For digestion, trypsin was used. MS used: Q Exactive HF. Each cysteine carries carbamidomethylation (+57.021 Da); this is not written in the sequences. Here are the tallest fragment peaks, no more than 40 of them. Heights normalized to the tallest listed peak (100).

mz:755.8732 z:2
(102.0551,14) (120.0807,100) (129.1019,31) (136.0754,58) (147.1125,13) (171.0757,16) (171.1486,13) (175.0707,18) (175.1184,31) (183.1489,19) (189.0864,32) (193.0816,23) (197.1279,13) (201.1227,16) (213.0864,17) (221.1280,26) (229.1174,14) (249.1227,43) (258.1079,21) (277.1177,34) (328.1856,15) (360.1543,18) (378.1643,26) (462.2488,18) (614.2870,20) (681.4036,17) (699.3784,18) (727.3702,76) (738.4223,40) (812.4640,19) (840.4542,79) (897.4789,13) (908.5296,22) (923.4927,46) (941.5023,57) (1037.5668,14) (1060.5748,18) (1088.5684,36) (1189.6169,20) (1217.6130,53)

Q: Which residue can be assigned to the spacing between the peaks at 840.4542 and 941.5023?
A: The two peaks differ by 101.0481; this matches threonine (T), residue mass 101.0477.

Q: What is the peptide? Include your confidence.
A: NDRDLILTFETSS
How sure: 0.99

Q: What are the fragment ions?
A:
ion	m/z
y2	193.08
b5	614.29
b6	727.37
b7	840.45
b8	941.50
b9	1088.57
b10	1217.61
y2-18	175.07
b8-18	923.49
b8-18(2+)	462.25
a6	699.38
a7	812.46
a9	1060.57
a10	1189.62
internal-TS-18	171.08
internal-TS	189.09
internal-DL-28	201.12
internal-TF-28	221.13
internal-DL	229.12
internal-TF	249.12
internal-FE	277.12
internal-TFE-18	360.15
internal-TFE	378.16
immonium E	102.06
immonium F	120.08

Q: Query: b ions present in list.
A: b5, b6, b7, b8, b9 and b10.

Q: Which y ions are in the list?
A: y2.

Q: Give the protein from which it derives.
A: Matrilin-3 (MATN3, A0A2B4SV97), residues 192 to 204.